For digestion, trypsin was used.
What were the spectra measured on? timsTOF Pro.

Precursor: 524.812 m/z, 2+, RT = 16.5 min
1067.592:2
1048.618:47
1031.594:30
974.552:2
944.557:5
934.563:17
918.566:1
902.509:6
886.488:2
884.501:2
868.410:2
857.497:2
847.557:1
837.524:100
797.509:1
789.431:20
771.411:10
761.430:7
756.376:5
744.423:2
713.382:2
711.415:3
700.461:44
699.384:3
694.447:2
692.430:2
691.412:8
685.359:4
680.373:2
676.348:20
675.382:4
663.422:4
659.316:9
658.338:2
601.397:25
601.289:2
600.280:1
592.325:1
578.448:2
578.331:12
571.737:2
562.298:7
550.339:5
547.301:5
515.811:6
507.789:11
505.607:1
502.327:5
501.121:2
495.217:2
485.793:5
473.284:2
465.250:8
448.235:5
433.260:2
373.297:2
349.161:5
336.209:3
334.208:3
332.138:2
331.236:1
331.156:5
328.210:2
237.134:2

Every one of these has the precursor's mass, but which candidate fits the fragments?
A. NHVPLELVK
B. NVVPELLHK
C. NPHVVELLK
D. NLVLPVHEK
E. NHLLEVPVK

The answer is NPHVVELLK, option C. Totals of matched b and y ions: 5 for A, 2 for B, 11 for C, 2 for D and 3 for E.

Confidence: 99%
Assignments:
837.52 y7
1048.62 precursor
700.46 y6
601.40 y5
676.35 b6
789.43 b7
934.56 y8
771.41 b7-H2O
659.32 b6-NH3
465.25 internal HVVE
761.43 a7
562.30 internal PHVVE
515.81 precursor-H2O^2
902.51 b8
331.16 b3-H2O
547.30 b5
448.24 b4
502.33 y4
349.16 b3
675.38 internal PHVVEL
884.50 b8-H2O
332.14 b3-NH3
237.13 internal HV
658.34 b6-H2O
433.26 internal PHVV